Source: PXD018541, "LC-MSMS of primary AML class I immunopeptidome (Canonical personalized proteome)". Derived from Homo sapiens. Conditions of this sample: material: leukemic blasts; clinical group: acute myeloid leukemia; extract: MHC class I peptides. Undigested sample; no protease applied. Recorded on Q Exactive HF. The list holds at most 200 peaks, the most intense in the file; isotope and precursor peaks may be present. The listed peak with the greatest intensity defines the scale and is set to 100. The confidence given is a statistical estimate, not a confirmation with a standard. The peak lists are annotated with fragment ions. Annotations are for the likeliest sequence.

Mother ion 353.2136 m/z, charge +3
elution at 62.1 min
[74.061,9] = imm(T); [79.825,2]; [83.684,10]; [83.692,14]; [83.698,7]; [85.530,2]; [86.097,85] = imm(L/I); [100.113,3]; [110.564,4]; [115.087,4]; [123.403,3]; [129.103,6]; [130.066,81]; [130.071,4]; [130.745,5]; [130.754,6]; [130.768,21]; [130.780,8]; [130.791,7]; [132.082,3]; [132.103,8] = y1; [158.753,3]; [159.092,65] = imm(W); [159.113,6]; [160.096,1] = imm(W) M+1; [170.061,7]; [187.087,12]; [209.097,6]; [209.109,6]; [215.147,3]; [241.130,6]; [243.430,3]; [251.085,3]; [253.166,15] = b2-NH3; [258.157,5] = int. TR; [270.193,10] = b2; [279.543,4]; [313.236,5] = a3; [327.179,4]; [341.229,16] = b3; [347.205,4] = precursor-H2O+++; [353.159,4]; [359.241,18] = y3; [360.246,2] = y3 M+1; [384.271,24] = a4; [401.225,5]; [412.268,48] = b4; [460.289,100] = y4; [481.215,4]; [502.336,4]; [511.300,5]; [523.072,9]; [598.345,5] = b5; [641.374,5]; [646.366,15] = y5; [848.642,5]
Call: IRAAWTRAL
Estimated probability: 0.99
Chemical formula: C48H80N16O11; Precursor mass error: -0.3 ppm; Explained intensity: 60%; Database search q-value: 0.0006; Protein: Nidogen-1 (NID1, P14543); Protein positions: 8-16; Species: Homo sapiens